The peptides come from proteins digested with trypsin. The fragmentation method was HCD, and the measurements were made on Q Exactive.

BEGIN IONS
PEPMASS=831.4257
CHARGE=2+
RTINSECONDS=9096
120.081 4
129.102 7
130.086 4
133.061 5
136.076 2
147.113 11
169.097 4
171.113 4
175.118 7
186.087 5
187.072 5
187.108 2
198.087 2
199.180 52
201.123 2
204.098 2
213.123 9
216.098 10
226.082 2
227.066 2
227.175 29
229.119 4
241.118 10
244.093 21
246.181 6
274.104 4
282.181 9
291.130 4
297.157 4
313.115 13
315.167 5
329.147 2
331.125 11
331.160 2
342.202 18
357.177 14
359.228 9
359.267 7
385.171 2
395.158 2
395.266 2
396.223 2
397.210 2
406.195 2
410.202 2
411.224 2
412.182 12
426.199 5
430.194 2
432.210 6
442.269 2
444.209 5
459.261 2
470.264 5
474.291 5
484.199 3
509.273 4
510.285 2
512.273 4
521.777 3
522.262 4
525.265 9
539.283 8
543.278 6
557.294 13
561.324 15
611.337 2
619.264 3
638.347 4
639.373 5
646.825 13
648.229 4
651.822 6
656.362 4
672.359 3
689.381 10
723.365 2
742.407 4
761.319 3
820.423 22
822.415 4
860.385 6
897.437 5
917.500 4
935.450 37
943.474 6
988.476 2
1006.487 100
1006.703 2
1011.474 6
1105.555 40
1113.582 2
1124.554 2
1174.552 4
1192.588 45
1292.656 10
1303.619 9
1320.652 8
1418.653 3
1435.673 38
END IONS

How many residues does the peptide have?
15 amino acid residues.

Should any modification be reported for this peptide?
Yes. Modification entry: oxidation on M9.

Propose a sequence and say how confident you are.
ILDQSVADM(ox)QADLVK (99%)

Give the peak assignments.
ion	m/z
y1-H2O	129.102
y1-NH3	130.086
y1	147.113
int. SV-H2O	169.097
int. VA	171.113
int. AD	187.072
int. SV	187.108
int. QS-H2O	198.087
a2	199.180
int. LD-CO	201.123
int. QS	216.098
b2	227.175
int. LD	229.119
int. DQ	244.093
y2	246.181
int. QSV-H2O	297.157
int. DQS-H2O	313.115
int. QSV	315.167
int. DQS	331.125
b3	342.202
int. LDQ	357.177
y3	359.267
int. DQSV	430.194
a4	442.269
int. LDQS	444.209
b4	470.264
y4	474.291
b5-H2O	539.283
b5	557.294
b6-H2O	638.347
y12-H2O++	651.822
b6	656.362
y7	820.423
precursor-H2O++	822.415
y8	935.450
y9-H2O	988.476
y9	1006.487
y10	1105.555
b11-CH4SO	1124.554
y11	1192.588
y12	1320.652
y13-NH3	1418.653
y13	1435.673

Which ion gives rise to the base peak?
m/z 1006.487 is labelled y9, which refers to the last 9 residues (ADMQADLVK), charge 1+.